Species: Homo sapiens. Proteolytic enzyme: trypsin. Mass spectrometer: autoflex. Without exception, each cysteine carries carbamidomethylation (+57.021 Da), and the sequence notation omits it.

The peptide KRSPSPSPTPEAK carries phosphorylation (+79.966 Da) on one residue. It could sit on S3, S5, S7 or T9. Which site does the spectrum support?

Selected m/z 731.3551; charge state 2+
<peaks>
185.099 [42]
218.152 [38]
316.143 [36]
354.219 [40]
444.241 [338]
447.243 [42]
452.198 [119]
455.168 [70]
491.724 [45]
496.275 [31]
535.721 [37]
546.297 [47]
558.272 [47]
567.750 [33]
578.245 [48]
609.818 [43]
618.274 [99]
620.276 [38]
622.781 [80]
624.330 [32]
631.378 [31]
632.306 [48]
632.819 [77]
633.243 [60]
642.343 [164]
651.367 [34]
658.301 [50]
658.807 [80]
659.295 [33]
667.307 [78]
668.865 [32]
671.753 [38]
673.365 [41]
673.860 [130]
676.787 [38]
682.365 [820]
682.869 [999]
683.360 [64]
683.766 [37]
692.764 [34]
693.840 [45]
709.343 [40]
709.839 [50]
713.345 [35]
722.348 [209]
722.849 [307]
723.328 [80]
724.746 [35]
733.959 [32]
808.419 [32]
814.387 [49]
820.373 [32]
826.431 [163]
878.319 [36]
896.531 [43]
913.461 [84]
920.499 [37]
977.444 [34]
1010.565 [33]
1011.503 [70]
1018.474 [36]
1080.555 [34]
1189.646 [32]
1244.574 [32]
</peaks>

The modification sits at S3, so the peptide is KRS[Phospho]PSPSPTPEAK. Judged by b3 at 452.198 and y9 at 913.461, the fit is to S3 and not to S5. The ions b3 at 452.198, y8 at 826.431 and y9 at 913.461 fit S3 and not S7. The fragment evidence, b3 at 452.198, y6 at 642.343 and y8 at 826.431, agrees with S3 but not with T9.

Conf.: 98%
Ion assignments: y2 (218.15); b3-H3PO4 (354.22); y4 (444.24); b3 (452.20); b10++ (558.27); b5-H2O (618.27); b11++ (622.78); y6-H2O (624.33); y6 (642.34); b12++ (658.30); y12-NH3++ (658.81); y12++ (667.31); p-H3PO4++ (682.37); p-H3PO4++ iso1 (682.87); p-H2O++ (722.35); p-NH3++ (722.85); y8-H2O (808.42); b7 (820.37); y8 (826.43); y9 (913.46); b9-H3PO4 (920.50); b9 (1018.47); b11 (1244.57)